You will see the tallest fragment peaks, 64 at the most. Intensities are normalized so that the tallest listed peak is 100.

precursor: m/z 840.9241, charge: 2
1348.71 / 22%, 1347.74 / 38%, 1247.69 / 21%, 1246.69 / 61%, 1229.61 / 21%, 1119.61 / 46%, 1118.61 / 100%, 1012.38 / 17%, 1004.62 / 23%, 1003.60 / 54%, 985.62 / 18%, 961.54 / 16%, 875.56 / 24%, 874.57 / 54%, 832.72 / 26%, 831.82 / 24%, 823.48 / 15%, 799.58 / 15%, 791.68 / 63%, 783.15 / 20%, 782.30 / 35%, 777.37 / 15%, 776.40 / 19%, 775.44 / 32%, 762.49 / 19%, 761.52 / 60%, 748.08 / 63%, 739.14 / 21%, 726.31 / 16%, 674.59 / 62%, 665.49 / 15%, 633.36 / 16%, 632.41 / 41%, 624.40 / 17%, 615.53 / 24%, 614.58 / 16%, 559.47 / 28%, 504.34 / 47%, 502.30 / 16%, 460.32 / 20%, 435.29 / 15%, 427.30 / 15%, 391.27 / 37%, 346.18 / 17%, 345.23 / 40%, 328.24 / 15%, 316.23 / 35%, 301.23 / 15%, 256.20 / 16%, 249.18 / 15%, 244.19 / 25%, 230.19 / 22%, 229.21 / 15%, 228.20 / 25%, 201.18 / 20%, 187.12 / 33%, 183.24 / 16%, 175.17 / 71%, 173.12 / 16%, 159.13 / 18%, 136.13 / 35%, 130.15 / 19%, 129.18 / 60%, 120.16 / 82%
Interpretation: VSFTQDEIEKLTDR [99%]
Mods: none
Molecular formula: C72H117N19O27
Monoisotopic mass: 1679.8366 Da
Bond coverage: 12 of 13
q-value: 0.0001
Protein: Malate dehydrogenase (A0A913X2K8)
Position in protein: 221-234
Taxon: Exaiptasia diaphana
Measured neutral mass: 1679.834 Da
Order not shown by the fragments: T12-D13
Peaks accounted for: 120.16 = imm(F), 159.13 = a_2, 175.17 = y_1, 187.12 = b_2, 316.23 = b_3-H2O, 391.27 = y_3, 435.29 = b_4, 502.30 = y_8 2+, 504.34 = y_4, 632.41 = y_5, 633.36 = y_5 isotope, 674.59 = y_11 2+, 748.08 = y_12 2+, 761.52 = y_6, 762.49 = y_6 isotope, 791.68 = y_13 2+, 831.82 = precursor-H2O 2+, 874.57 = y_7, 875.56 = y_7 isotope, 985.62 = y_8-H2O, 1003.60 = y_8, 1004.62 = y_8 isotope, 1118.61 = y_9, 1119.61 = y_9 isotope, 1229.61 = y_10-NH3, 1246.69 = y_10, 1247.69 = y_10 isotope, 1347.74 = y_11, 1348.71 = y_11 isotope

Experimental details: The origin of the sample is Exaiptasia diaphana. Sample details: material: host tissue fraction (symbionts removed). The digestion used trypsin. Spectra from Orbitrap Fusion Lumos, fragmentation method HCD. Expect fragment mass errors of up to 0.5 m/z.